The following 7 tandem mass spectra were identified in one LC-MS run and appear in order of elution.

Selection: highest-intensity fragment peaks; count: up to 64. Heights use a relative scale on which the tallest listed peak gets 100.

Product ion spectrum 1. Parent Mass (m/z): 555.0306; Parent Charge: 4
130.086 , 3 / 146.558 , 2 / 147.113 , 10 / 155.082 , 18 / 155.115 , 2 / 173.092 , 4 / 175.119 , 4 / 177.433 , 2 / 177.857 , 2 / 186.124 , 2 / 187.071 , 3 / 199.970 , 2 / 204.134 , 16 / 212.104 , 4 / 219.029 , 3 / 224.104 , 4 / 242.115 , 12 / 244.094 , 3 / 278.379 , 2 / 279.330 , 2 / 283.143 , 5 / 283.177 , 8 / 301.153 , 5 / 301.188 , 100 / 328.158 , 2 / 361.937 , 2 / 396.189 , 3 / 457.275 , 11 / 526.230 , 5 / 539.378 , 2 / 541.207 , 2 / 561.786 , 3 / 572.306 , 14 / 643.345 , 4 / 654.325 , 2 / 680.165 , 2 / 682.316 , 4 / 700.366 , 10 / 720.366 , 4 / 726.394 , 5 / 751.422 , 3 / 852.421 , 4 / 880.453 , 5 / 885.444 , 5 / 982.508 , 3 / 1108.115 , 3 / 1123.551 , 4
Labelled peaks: 147.113 = y1 +K; 204.134 = y2 +G; 301.188 = y3 +P; 457.275 = y5 +GV; 572.306 = y6 +D; 643.345 = y7 +A; 700.366 = y8 +G; 885.444 = y11 +GGA; 982.508 = y12 +P; 212.104 = b3 +GGP; 130.086 = y1-NH3; 186.124 = y2-H2O; 283.177 = y3-H2O; 155.082 = int(GP); 187.071 = int(GE); 224.104 = int(PGS-H2O); 242.115 = int(PGS); 244.094 = int(GAD); 283.143 = int(PGGA); 396.189 = int(PGSPG)
Peptide candidates:
#1 GGPGSPGPKGEKGEPGGAGADGVPGK (fairly confident, 90%)
Modifications: none
Calculated mass: 2216.0822 Da
Cleavages seen: 10 of 25
Precursor neutral mass: 2216.093 Da
Order not shown by the fragments: G1-P3, G4-E14, G16-A18, G22-V23

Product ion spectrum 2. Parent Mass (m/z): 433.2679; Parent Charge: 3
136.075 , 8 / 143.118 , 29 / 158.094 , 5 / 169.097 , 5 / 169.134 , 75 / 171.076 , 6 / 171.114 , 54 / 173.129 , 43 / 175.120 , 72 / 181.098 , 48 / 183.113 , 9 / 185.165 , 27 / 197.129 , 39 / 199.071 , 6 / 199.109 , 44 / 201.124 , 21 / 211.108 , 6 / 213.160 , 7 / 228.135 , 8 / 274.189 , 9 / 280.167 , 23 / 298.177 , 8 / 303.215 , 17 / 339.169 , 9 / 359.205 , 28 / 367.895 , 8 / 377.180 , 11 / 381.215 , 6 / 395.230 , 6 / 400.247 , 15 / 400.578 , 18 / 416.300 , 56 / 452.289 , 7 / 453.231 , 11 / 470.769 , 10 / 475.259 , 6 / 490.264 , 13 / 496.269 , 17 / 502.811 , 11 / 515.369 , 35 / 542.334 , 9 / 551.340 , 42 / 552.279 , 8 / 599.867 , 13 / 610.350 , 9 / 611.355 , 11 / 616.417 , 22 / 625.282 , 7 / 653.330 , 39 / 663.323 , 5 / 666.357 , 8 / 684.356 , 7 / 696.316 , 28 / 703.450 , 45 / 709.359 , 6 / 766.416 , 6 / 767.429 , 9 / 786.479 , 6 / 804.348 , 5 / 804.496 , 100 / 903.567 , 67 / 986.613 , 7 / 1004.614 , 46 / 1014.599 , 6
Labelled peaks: 175.120 = y1 +R; 303.215 = y2 +K; 416.300 = y3 +L; 515.369 = y4 +V; 616.417 = y5 +T; 703.450 = y6 +S; 804.496 = y7 +T; 903.567 = y8 +V; 452.289 = y8^2; 1004.614 = y9 +T; 502.811 = y9^2; 551.340 = y10^2 +P; 367.895 = y10^3; 599.867 = y11^2 +P; 400.247 = y11^3; 197.129 = b2 +VP; 395.230 = b4 +PT; 158.094 = y1-NH3; 986.613 = y9-H2O; 542.334 = y10-H2O^2; 169.134 = a2; 171.114 = int(PT-CO); 173.129 = int(TV-CO); 181.098 = int(PT-H2O); 183.113 = int(TV-H2O); 185.165 = int(VL-CO); 199.109 = int(PT); 201.124 = int(TV); 213.160 = int(VL); 280.167 = int(PTV-H2O); 298.177 = int(PTV); 400.578 = y11^3 13C
Peptide candidates:
#1 VPPTVTSTVLKR (confident, 99%)
Modifications: none
Calculated mass: 1296.7765 Da
Cleavages seen: 11 of 11
Precursor neutral mass: 1296.782 Da
Order not shown by the fragments: none

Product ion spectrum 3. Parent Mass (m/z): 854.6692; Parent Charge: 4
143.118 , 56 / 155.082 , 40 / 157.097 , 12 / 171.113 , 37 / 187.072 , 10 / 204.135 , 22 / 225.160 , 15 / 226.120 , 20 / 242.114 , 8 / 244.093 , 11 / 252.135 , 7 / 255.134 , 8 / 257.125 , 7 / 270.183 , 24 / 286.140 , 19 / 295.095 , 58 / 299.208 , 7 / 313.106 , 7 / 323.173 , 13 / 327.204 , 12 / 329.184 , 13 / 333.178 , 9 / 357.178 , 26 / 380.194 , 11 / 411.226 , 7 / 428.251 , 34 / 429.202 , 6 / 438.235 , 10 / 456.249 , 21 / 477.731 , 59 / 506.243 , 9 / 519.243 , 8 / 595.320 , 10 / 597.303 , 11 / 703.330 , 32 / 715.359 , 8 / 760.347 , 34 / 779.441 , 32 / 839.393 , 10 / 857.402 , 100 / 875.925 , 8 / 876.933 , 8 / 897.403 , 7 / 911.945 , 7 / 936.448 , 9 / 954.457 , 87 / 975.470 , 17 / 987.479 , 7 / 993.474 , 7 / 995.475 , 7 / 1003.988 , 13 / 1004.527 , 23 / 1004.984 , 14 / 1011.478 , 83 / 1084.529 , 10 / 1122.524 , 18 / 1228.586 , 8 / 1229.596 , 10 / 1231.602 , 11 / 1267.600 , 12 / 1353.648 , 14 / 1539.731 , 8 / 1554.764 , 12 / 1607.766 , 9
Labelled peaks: 204.135 = y2 +GK; 333.178 = y3 +E; 519.243 = y5 +GE; 703.330 = y7 +PS; 760.347 = y8 +G; 857.402 = y9 +P; 429.202 = y9^2; 954.457 = y10 +P; 477.731 = y10^2; 1011.478 = y11 +G; 506.243 = y11^2; 1267.600 = y14 +GAQ; 1607.766 = y18; 987.479 = y33^3; 171.113 = b2 +GL; 270.183 = b3 +V; 327.204 = b4 +G; 456.249 = b5 +E; 1231.602 = b28^2; 839.393 = y9-H2O; 936.448 = y10-H2O; 993.474 = y11-H2O; 438.235 = b5-H2O; 143.118 = a2; 299.208 = a4; 428.251 = a5; 155.082 = int(PG); 157.097 = int(VG); 187.072 = int(GE); 226.120 = int(GPA); 242.114 = int(PGS); 252.135 = int(PGP); 257.125 = int(GAQ); 286.140 = int(VGE); 323.173 = int(PGPA); 380.194 = int(QGPP)
Peptide candidates:
#1 GLVGEPGPAGSKGESGNKGEPGSVGAQGPPGPSGEEGK (fairly confident, 90%)
Modifications: none
Calculated mass: 3414.6288 Da
Cleavages seen: 14 of 37
Precursor neutral mass: 3414.648 Da
Order not shown by the fragments: G1-L2, P6-E20, P21-V24, G25-Q27, P32-S33, G34-E35, G37-K38

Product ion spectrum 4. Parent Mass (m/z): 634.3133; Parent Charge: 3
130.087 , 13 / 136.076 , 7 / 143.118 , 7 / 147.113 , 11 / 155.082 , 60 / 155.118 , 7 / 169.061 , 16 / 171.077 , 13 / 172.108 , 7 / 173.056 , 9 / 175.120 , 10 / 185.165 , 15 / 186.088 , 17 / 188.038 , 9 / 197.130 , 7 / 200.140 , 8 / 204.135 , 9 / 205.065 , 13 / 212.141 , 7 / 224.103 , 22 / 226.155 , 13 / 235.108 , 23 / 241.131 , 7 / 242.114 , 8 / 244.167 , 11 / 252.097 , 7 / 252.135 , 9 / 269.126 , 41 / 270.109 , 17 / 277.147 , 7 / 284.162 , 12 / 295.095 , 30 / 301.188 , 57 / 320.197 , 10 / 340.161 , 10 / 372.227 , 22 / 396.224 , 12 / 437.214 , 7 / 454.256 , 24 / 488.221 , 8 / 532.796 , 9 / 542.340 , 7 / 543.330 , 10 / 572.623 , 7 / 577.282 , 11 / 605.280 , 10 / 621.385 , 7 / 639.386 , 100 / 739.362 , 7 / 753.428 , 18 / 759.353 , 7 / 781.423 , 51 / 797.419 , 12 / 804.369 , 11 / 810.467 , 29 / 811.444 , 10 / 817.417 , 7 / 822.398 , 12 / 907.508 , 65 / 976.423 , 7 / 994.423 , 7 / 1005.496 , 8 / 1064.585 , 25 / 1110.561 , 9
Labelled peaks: 147.113 = y1 +K; 244.167 = y2 +P; 301.188 = y3 +G; 372.227 = y4 +A; 639.386 = y7 +PGI; 320.197 = y7^2; 753.428 = y8 +N; 907.508 = y10 +PG; 454.256 = y10^2; 173.056 = b2 +DG; 270.109 = b3 +P; 994.423 = b12; 130.087 = y1-NH3; 226.155 = y2-H2O; 284.162 = y3-NH3; 252.097 = b3-H2O; 976.423 = b12-H2O; 242.114 = a3; 252.135 = int(GPP); 269.126 = int(PGN); 340.161 = int(PAGN); 396.224 = int(PGIAG)
Peptide candidates:
#1 DGPPGPAGNSGSPGNPGIAGPK (confident, 99%)
Modifications: none
Calculated mass: 1899.9075 Da
Cleavages seen: 9 of 21
Precursor neutral mass: 1899.918 Da
Order not shown by the fragments: D1-G2, P4-S12, P13-G14, P16-I18

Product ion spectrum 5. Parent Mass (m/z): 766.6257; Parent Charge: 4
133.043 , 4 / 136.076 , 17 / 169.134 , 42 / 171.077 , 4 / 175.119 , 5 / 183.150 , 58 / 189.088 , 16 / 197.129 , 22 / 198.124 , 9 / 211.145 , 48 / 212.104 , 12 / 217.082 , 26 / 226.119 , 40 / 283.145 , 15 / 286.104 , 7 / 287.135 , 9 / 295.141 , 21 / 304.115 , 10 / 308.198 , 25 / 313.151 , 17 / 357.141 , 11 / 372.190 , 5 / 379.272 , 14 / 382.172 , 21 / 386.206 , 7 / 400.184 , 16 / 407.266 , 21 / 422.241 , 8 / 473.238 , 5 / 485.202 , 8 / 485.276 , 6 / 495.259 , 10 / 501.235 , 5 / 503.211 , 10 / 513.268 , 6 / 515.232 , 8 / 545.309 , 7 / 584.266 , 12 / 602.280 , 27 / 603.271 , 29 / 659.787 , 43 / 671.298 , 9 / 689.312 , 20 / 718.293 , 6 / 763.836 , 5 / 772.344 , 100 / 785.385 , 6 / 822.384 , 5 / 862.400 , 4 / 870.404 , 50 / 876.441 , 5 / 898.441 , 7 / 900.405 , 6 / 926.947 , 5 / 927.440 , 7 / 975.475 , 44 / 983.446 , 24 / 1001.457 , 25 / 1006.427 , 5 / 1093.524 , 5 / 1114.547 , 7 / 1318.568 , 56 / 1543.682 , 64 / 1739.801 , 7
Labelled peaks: 175.119 = y1 +R; 603.271 = y5; 718.293 = y6 +D; 1006.427 = y8 +C(cam)K; 1318.568 = y11 +PNT; 659.787 = y11^2; 1543.682 = y13 +PQ; 772.344 = y13^2; 515.232 = y13^3; 1739.801 = y15 +PV; 870.404 = y15^2; 926.947 = y16^2 +L; 975.475 = y17^2 +P; 217.082 = b2 +SE; 304.115 = b3 +S; 503.211 = b5 +AQ; 602.280 = b6 +V; 689.312 = b7 +S; 900.405 = b9 +PN; 1001.457 = b10 +T; 1114.547 = b11 +I; 763.836 = y13-NH3^2; 286.104 = b3-H2O; 357.141 = b4-H2O; 485.202 = b5-H2O; 584.266 = b6-H2O; 671.298 = b7-H2O; 983.446 = b10-H2O; 189.088 = a2; 169.134 = int(PV-CO); 183.150 = int(IP-CO); 197.129 = int(PV); 198.124 = int(PQ-CO); 211.145 = int(IP); 212.104 = int(PN); 226.119 = int(PQ); 287.135 = int(SAQ); 295.141 = int(PNT-H2O); 308.198 = int(PLP); 313.151 = int(PNT); 386.206 = int(SAQV); 400.184 = int(SPNT); 407.266 = int(PLPV); 422.241 = int(PVPQ); 133.043 = immonium C(cam); 927.440 = y16^2 13C
Peptide candidates:
#1 SESAQVSPNTIPLPVPQPNTC(cam)KDNGPC(cam)R (confident, 99%)
Modifications: carbamidomethylation on C21 and carbamidomethylation on C27
Calculated mass: 3062.4550 Da
Cleavages seen: 16 of 27
Precursor neutral mass: 3062.474 Da
Order not shown by the fragments: S1-E2, A4-Q5, P8-N9, P14-V15, P16-Q17, P18-T20, C21-K22, N24-C27

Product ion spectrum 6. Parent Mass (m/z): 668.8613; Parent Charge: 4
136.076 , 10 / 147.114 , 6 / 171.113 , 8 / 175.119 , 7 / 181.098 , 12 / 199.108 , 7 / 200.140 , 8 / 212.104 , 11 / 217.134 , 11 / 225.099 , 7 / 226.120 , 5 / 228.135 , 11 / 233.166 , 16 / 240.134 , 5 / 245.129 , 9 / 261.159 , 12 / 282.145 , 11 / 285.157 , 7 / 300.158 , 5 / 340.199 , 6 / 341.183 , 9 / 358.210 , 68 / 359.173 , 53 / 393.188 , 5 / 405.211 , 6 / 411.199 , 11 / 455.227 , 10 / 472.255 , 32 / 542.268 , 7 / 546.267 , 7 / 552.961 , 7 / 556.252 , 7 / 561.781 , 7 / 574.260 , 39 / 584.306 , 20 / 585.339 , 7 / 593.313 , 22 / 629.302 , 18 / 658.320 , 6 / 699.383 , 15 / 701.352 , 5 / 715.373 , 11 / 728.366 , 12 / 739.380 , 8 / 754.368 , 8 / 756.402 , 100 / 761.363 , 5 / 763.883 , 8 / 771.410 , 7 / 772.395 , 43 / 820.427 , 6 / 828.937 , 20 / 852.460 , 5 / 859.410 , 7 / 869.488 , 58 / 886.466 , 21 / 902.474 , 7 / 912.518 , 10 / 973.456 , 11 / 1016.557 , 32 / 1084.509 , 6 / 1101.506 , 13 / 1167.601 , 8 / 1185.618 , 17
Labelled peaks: 147.114 = y1 +K; 261.159 = y2 +N; 358.210 = y3 +P; 472.255 = y4 +N; 585.339 = y5 +L; 699.383 = y6 +N; 756.402 = y7 +G; 869.488 = y8 +I; 1016.557 = y9 +F; 886.466 = b8; 1185.618 = b11 +PTT; 593.313 = b11^2; 715.373 = b13^2 +PF; 772.395 = b14^2 +N; 828.937 = b15^2 +L; 552.961 = b15^3; 902.474 = b16^2 +F; 340.199 = y3-H2O; 341.183 = y3-NH3; 455.227 = y4-NH3; 739.380 = y7-NH3; 852.460 = y8-NH3; 240.134 = b2-NH3; 1167.601 = b11-H2O; 584.306 = b11-H2O^2; 763.883 = b14-NH3^2; 820.427 = b15-NH3^2; 171.113 = int(IG); 181.098 = int(PT-H2O); 199.108 = int(PT); 200.140 = int(NL-CO); 212.104 = int(NP); 217.134 = int(PF-CO); 228.135 = int(NL); 245.129 = int(PF); 282.145 = int(PTT-H2O); 285.157 = int(IGN); 300.158 = int(PTT); 359.173 = int(PFN); 658.320 = int(PTTPFN)
Peptide candidates:
#1 KQKVEGSEPTTPFNLFIGNLNPNK (confident, 99%)
Modifications: none
Calculated mass: 2671.3970 Da
Cleavages seen: 13 of 23
Precursor neutral mass: 2671.416 Da
Order not shown by the fragments: K1-E8, P9-T11, P12-F13

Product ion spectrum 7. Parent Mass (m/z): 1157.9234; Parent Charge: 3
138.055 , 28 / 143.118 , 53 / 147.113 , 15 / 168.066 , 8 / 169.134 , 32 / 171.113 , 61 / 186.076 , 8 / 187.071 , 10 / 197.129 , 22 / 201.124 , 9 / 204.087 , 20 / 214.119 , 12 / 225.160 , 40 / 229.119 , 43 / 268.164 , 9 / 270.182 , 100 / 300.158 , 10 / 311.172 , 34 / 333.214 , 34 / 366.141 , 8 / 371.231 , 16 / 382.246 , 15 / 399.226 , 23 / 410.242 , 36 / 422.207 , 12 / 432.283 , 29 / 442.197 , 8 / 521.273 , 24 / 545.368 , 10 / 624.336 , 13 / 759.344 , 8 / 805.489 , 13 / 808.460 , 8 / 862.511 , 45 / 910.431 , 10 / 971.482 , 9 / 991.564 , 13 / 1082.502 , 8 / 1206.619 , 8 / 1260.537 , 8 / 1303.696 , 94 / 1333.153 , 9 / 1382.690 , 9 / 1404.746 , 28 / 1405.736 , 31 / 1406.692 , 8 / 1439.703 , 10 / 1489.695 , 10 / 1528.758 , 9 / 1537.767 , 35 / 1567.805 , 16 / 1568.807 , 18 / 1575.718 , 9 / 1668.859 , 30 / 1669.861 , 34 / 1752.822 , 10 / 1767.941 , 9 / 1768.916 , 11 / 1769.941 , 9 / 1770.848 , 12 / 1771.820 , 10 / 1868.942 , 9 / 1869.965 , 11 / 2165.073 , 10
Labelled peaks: 147.113 = y1 +K; 333.214 = y3 +SV; 432.283 = y4 +V; 545.368 = y5 +I; 805.489 = y7 +PY; 862.511 = y8 +G; 1303.696 = y12; 1404.746 = y13 +T; 1567.805 = y14 +Y; 1668.859 = y15 +T; 1767.941 = y16 +V; 171.113 = b2 +GL; 270.182 = b3 +V; 399.226 = b4 +E; 808.460 = b8; 1528.758 = y29-NH3^2; 143.118 = a2; 371.231 = a4; 169.134 = int(PV-CO); 187.071 = int(EG); 197.129 = int(PV); 201.124 = int(TV); 214.119 = int(VN); 229.119 = int(VE); 311.172 = int(PVN); 410.242 = int(PVNV); 442.197 = int(PSQE); 624.336 = int(PVNVVD); 1568.807 = y14 13C; 1669.861 = y15 13C
Peptide candidates:
#1 GLVEPVNVVDNGDGTHTVTYTPSQEGPYIVSVK (confident, 99%)
Modifications: none
Calculated mass: 3470.7205 Da
Cleavages seen: 15 of 32
Precursor neutral mass: 3470.748 Da
Order not shown by the fragments: G1-L2, P5-V8, V9-T17, P22-E25, P27-Y28, S31-V32

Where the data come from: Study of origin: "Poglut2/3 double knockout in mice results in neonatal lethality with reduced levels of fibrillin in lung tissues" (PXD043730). The sample was sourced from Mus musculus. Proteins were proteolysed with trypsin. Peptides were fragmented with HCD and the spectra were recorded on Q Exactive.